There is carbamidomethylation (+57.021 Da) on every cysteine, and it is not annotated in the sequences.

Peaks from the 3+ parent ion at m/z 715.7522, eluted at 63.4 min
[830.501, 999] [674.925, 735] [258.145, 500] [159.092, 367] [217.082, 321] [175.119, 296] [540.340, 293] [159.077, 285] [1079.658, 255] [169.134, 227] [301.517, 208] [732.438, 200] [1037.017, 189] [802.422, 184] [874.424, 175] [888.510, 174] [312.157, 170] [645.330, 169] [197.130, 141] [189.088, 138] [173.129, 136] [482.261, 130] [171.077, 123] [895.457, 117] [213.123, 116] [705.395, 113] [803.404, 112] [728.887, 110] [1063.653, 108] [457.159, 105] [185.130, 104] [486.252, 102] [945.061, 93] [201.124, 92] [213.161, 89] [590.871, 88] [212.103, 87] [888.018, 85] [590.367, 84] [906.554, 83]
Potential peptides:
1. TGVLDPVDGLVPVAAPLSIRR - 90%
Mods: none
Chemical formula: C96H165N27O28
Intensity explained: 55%
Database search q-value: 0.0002
Neutral mass: 2144.235 Da
Order taken from the database: T1-G2, P6-V7, G9-V11, P12-R20
Explained peaks:
[830.501, 999][y16++] [674.925, 735][y13++] [258.145, 500][b3] [159.092, 367][?] [217.082, 321][?] [175.119, 296][y1] [540.340, 293][y10++] [159.077, 285][b2] [1079.658, 255][?] [169.134, 227][int PV-CO] [301.517, 208][?] [732.438, 200][y14++] [1037.017, 189][?] [802.422, 184][?] [874.424, 175][?] [888.510, 174][?] [312.157, 170][int DPV] [645.330, 169][?] [197.130, 141][int PV] [189.088, 138][?] [173.129, 136][int LS-CO] [482.261, 130][int PVDGL] [171.077, 123][?] [895.457, 117][?] [213.123, 116][?] [705.395, 113][?] [803.404, 112][?] [728.887, 110][?] [1063.653, 108][?] [457.159, 105][?] [185.130, 104][?] [486.252, 102][b5] [945.061, 93][?] [201.124, 92][int LS] [213.161, 89][int VL] [590.871, 88][?] [212.103, 87][?] [888.018, 85][y17++] [590.367, 84][?] [906.554, 83][?]

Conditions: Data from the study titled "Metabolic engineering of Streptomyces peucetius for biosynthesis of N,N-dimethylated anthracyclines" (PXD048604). Biological source: Streptomyces peucetius subsp. caesius. Cleavage enzyme: trypsin. Acquisition details: instrument Q Exactive HF, fragmentation HCD.